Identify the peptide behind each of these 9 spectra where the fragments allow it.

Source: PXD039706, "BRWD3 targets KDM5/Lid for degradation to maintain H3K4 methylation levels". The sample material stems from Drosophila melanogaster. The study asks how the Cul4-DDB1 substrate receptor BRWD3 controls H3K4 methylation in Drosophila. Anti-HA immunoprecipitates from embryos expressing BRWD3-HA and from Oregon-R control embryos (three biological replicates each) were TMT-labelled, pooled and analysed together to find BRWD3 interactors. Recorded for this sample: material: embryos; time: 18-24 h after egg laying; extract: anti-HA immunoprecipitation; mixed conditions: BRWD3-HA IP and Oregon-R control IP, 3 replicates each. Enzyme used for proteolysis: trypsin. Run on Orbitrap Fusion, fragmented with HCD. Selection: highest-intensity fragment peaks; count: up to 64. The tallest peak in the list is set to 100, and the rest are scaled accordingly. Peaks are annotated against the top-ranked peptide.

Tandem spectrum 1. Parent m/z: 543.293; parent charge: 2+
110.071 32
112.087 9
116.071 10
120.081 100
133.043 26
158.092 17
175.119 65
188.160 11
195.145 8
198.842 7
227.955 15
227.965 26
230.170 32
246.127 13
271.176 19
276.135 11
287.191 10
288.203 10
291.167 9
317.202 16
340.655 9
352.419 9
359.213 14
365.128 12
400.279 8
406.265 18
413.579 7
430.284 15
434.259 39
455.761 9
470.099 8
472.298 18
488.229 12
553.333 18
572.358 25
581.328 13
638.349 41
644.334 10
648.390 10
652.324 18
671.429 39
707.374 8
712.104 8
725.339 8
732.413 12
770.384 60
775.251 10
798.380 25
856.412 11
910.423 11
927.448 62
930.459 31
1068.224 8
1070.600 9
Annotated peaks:
m/z 112.087: Imm-R-NH3
m/z 120.081: Imm-F
m/z 133.043: Imm-C(cam)
m/z 158.092: y1-NH3
m/z 175.119: y1
m/z 230.170: tag ion
m/z 271.176: y2-NH3
m/z 287.191: b1
m/z 288.203: y2
m/z 365.128: internal-FGC(+57.02)
m/z 406.265: a2
m/z 434.259: b2
m/z 488.229: y4-NH3
m/z 553.333: a3
m/z 581.328: b3
m/z 638.349: b4
m/z 652.324: y5
m/z 770.384: a5
m/z 798.380: b5
Peptide call: (+229.16)-GFFGC(+57.02)IR
Estimated confidence: confident, 99%
Runners-up: none
Calculated mass: 1084.5691 Da; Source protein: DE-cadherin (shg, Q24298); Residues: 1283-1289; Taxon: Drosophila melanogaster

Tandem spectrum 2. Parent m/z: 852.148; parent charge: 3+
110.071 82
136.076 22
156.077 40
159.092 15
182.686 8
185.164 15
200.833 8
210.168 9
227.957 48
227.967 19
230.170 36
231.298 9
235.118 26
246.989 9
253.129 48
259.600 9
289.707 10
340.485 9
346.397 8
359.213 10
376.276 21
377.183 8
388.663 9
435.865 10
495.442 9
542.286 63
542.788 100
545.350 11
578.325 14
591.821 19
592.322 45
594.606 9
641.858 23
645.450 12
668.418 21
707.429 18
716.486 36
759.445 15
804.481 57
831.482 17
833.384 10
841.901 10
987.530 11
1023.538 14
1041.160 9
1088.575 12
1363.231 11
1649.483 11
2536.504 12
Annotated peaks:
m/z 110.071: Imm-H
m/z 136.076: Imm-Y
m/z 230.170: tag ion
m/z 359.213: b1
m/z 376.276: y1
m/z 542.286: b7++
m/z 591.821: b8++
m/z 668.418: b4
m/z 707.429: y4
m/z 804.481: y5
m/z 831.482: b5
Peptide call: (+229.16)-EPVIYHDVVLEQVPPAYK(+229.16)
Estimated confidence: fairly confident, 90%
Runners-up: none
Calculated mass: 2553.4249 Da; Source protein: Lethal(2) giant larvae protein (l(2)gl, P08111); Residues: 164-181; Taxon: Drosophila melanogaster

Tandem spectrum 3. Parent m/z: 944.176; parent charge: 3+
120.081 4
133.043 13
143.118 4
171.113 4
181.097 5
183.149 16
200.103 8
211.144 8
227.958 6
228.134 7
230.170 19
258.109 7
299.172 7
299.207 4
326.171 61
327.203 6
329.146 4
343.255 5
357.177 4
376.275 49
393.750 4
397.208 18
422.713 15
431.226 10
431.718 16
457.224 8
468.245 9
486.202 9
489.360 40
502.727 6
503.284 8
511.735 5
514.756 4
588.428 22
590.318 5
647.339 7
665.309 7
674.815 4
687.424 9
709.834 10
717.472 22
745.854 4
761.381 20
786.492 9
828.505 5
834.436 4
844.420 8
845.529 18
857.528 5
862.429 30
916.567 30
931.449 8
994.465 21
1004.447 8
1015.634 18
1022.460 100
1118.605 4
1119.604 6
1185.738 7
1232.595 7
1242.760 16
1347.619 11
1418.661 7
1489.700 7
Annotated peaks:
m/z 133.043: Imm-C(cam)
m/z 143.118: internal-AV-CO
m/z 171.113: internal-AV
m/z 183.149: internal-PL-CO
m/z 200.103: internal-AQ
m/z 211.144: internal-PL
m/z 228.134: internal-AVG
m/z 230.170: tag ion
m/z 258.109: internal-QE
m/z 299.172: internal-VAQ
m/z 326.171: internal-PLD
m/z 327.203: internal-VGGI
m/z 329.146: internal-AQE
m/z 343.255: b1
m/z 357.177: internal-QEV
m/z 376.275: y1
m/z 397.208: internal-PLDA
m/z 468.245: internal-PLDAA
m/z 486.202: internal-C(+57.02)PLD
m/z 489.360: y2
m/z 503.284: b2
m/z 588.428: y3
m/z 590.318: b3
m/z 647.339: b4
m/z 717.472: y4
m/z 761.381: b5
m/z 828.505: y5-NH3
m/z 834.436: a6
m/z 844.420: b6-H2O
m/z 845.529: y5
m/z 862.429: b6
m/z 916.567: y6
m/z 994.465: a7
m/z 1004.447: b7-H2O
m/z 1015.634: y7
m/z 1022.460: b7
m/z 1185.738: y9
m/z 1232.595: b9
m/z 1242.760: y10
m/z 1347.619: b10
m/z 1418.661: b11
m/z 1489.700: b12
Peptide call: (+229.16)-IC(+57.02)SGNTC(+57.02)PLDAAVGGIVAQEVLK(+229.16)
Estimated confidence: confident, 99%
Runners-up: none
Calculated mass: 2829.5134 Da; Source protein: E1 ubiquitin-activating enzyme (Uba1, Q8T0L3); Residues: 527-549; Taxon: Drosophila melanogaster

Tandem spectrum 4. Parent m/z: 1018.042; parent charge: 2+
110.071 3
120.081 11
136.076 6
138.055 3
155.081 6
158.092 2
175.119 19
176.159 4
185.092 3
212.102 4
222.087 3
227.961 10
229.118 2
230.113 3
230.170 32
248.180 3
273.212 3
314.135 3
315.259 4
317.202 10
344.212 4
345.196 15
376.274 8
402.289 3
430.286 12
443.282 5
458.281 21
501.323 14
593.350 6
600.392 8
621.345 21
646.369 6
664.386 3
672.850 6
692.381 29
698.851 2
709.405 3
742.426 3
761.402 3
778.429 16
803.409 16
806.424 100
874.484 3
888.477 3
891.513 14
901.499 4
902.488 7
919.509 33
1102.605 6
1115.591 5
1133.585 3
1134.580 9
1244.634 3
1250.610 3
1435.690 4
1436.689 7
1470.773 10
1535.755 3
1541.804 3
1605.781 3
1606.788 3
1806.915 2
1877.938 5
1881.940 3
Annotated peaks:
m/z 158.092: y1-NH3
m/z 175.119: y1
m/z 230.170: tag ion
m/z 314.135: internal-PSE
m/z 317.202: b1
m/z 402.289: a2
m/z 430.286: b2
m/z 501.323: b3
m/z 600.392: b4
m/z 901.499: b6
m/z 902.488: y8
m/z 1133.585: b8
m/z 1134.580: y10
m/z 1435.690: y12
m/z 1436.689: y12 iso1
m/z 1605.781: y14
m/z 1606.788: y14 iso1
Peptide call: (+229.16)-SIAVWDMTSPSEITLR
Estimated confidence: fairly confident, 90%
Runners-up: none
Calculated mass: 2034.0659 Da; Source protein: Supernumerary limbs, isoform B (slmb, A0A0B4KHK1); Residues: 311-326; Taxon: Drosophila melanogaster

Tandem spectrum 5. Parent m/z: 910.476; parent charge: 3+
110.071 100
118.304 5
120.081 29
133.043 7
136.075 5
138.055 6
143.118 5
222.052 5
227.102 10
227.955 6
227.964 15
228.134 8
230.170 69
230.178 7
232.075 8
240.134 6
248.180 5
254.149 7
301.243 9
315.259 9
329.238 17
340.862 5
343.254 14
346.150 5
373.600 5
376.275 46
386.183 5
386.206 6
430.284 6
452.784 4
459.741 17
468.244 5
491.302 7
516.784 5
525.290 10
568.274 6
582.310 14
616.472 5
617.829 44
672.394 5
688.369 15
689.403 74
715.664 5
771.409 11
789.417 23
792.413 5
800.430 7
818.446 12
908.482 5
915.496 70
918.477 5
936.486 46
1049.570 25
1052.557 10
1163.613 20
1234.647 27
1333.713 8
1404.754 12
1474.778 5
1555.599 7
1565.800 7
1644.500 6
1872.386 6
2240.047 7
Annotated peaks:
m/z 110.071: Imm-H
m/z 120.081: Imm-F
m/z 133.043: Imm-C(cam)
m/z 227.102: internal-PE
m/z 228.134: internal-LN
m/z 230.170: tag ion
m/z 232.075: internal-AC(+57.02)
m/z 301.243: a1
m/z 329.238: b1
m/z 376.275: y1
m/z 430.284: b2
m/z 491.302: y2
m/z 688.369: b4
m/z 689.403: y4
m/z 771.409: b5-H2O
m/z 789.417: b5
m/z 800.430: y5-H2O
m/z 818.446: y5
m/z 915.496: y6
m/z 918.477: b6-H2O
m/z 936.486: b6
m/z 1049.570: b7
m/z 1052.557: y7
m/z 1163.613: b8
m/z 1234.647: b9
m/z 1333.713: b10
m/z 1404.754: b11
Peptide call: (+229.16)-VTEETFLNAVAC(+57.02)LHPEPTDK(+229.16)
Estimated confidence: confident, 99%
Runners-up: none
Calculated mass: 2728.4148 Da; Source protein: Putative cytoplasmic aminopeptidase (grsm, Q9NHV8); Residues: 71-90; Taxon: Drosophila melanogaster

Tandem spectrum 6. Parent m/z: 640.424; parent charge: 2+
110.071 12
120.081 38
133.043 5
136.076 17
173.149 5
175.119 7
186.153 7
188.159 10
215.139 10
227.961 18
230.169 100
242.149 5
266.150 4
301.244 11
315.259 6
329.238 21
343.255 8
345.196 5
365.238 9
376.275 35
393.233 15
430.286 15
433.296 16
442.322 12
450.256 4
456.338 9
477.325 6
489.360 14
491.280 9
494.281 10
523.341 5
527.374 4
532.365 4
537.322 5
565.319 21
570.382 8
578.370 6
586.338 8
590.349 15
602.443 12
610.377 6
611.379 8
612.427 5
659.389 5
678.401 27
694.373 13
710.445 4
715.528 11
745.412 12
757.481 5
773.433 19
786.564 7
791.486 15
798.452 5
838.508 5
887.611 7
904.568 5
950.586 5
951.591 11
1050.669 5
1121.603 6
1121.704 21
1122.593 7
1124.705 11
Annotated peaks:
m/z 136.076: Imm-Y
m/z 230.169: tag ion
m/z 365.238: a1
m/z 376.275: y1
m/z 393.233: b1
m/z 489.360: y2
m/z 494.281: b2
m/z 537.322: a3
m/z 565.319: b3
m/z 602.443: y3
m/z 678.401: b4
m/z 715.528: y4
m/z 786.564: y5
m/z 791.486: b5
m/z 887.611: y6
m/z 904.568: b6
Peptide call: (+229.16)-YTALIIK(+229.16)
Estimated confidence: confident, 99%
Runners-up: none
Calculated mass: 1278.8317 Da; Source protein: Importin-13 (cdm, Q9VEC5); Residues: 938-944; Taxon: Drosophila melanogaster

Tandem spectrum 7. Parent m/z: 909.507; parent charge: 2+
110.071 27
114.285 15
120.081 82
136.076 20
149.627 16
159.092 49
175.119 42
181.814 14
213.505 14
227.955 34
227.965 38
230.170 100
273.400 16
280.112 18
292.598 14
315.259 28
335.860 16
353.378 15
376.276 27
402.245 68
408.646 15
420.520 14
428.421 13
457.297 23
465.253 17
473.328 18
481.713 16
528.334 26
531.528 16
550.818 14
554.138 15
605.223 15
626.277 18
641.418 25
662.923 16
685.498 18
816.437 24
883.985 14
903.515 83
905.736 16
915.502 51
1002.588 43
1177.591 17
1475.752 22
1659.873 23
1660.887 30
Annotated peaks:
m/z 120.081: Imm-F
m/z 159.092: Imm-W
m/z 175.119: y1
m/z 230.170: tag ion
m/z 315.259: a1
m/z 402.245: y3
m/z 457.297: b2
m/z 528.334: b3
m/z 641.418: b4
m/z 816.437: y6
m/z 903.515: b6
m/z 915.502: y7
m/z 1002.588: b7
m/z 1177.591: y9
m/z 1475.752: y12
Peptide call: (+229.16)-INALFDVWIDVQR
Estimated confidence: confident, 99%
Runners-up: none
Calculated mass: 1817.0039 Da; Source protein: Dynein heavy chain, cytoplasmic (Dhc64C, P37276); Residues: 1520-1532; Taxon: Drosophila melanogaster

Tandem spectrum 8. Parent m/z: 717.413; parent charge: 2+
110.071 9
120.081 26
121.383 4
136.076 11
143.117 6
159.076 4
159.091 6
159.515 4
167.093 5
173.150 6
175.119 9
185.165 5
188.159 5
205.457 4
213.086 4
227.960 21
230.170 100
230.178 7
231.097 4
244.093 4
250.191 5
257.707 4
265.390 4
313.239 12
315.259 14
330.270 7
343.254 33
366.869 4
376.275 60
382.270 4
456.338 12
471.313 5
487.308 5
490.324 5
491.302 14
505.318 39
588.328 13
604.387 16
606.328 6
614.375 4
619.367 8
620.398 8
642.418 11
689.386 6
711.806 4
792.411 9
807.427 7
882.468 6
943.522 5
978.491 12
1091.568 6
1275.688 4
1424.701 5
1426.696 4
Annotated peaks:
m/z 159.091: Imm-W
m/z 230.170: tag ion
m/z 315.259: a1
m/z 343.254: b1
m/z 376.275: y1
m/z 456.338: b2
m/z 491.302: y2
m/z 606.328: y3
m/z 642.418: b3
m/z 792.411: y4
m/z 943.522: b5
m/z 978.491: y5
m/z 1091.568: y6
Peptide call: (+229.16)-LIWWDDK(+229.16)
Estimated confidence: confident, 99%
Runners-up: none
Calculated mass: 1432.8120 Da; Source protein: Protein THEM6 (CG4666, Q9W440); Residues: 118-124; Taxon: Drosophila melanogaster

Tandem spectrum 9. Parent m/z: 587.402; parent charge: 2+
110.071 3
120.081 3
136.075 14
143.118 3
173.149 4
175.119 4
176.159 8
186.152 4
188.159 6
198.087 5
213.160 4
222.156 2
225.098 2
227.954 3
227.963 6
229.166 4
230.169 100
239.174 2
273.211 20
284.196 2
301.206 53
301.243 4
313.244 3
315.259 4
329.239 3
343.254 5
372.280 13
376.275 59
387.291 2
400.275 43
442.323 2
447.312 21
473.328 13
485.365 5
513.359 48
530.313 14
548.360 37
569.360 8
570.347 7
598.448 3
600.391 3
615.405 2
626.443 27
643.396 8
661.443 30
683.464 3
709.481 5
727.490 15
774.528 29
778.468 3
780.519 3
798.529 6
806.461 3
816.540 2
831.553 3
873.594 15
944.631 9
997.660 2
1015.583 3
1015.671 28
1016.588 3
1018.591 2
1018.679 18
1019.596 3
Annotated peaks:
m/z 213.160: internal-VL
m/z 230.169: tag ion
m/z 273.211: a1
m/z 301.206: b1
m/z 372.280: a2
m/z 376.275: y1
m/z 400.275: b2
m/z 447.312: y2
m/z 485.365: a3
m/z 513.359: b3
m/z 548.360: y3
m/z 598.448: a4
m/z 626.443: b4
m/z 661.443: y4
m/z 709.481: b5-H2O
m/z 727.490: b5
m/z 774.528: y5
m/z 780.519: b6-H2O
m/z 798.529: b6
m/z 873.594: y6
Peptide call: (+229.16)-AVLLTAK(+229.16)
Estimated confidence: tentative, 50%
Runners-up: (+229.16)-AVIITAK(+229.16), tentative, 50%